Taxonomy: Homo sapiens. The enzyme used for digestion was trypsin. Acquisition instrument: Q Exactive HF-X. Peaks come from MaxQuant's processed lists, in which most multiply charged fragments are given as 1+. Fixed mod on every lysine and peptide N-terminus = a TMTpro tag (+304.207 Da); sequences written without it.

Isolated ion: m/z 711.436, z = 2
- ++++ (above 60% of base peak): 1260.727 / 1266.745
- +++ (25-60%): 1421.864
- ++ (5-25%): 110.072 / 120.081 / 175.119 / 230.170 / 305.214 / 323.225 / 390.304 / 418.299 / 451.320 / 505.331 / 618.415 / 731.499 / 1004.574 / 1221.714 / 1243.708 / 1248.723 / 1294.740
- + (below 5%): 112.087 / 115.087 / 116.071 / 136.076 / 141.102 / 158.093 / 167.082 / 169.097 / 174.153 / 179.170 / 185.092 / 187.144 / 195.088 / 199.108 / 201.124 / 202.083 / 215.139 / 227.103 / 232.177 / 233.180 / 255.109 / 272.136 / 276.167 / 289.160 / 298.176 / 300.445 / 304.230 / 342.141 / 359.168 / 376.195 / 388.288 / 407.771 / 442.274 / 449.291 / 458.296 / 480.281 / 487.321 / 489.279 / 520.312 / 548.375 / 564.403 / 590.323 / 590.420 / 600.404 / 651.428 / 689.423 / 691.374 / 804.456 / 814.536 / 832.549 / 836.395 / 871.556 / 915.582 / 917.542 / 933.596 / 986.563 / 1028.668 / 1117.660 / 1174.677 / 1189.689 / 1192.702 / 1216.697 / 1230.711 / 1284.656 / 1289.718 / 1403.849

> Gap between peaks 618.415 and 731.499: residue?
For a gap of 113.084, the match is leucine or isoleucine (L/I), with residue mass 113.084.

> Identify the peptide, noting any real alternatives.
LSLLTTLSNR
Reliability: firm, 99%
Close rivals: nothing close

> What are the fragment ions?
  1421.86 prec
  175.12 y1
  1004.57 y9
  418.30 b1
  618.42 b3
  305.21 cleaved tag
  731.50 b4
  390.30 a1
  505.33 b2
  272.14 y2-NH3
  915.58 b6-H2O
  158.09 y1-NH3
  289.16 y2
  359.17 y3-NH3
  804.46 y7
  917.54 y8
  832.55 b5
  376.20 y3
  691.37 y6
  590.32 y5
  489.28 y4
  933.60 b6
  112.09 Imm-R-NH3
  814.54 b5-H2O
  590.42 a3
  986.56 y9-H2O
  600.40 b3-H2O
  1028.67 b7-H2O
  487.32 b2-H2O

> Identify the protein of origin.
Vitamin D-binding protein (GC, P02774), residues 209 to 218.

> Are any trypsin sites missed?
Missed cleavages: none.

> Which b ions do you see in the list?
b1, b2, b3, b4, b5 and b6.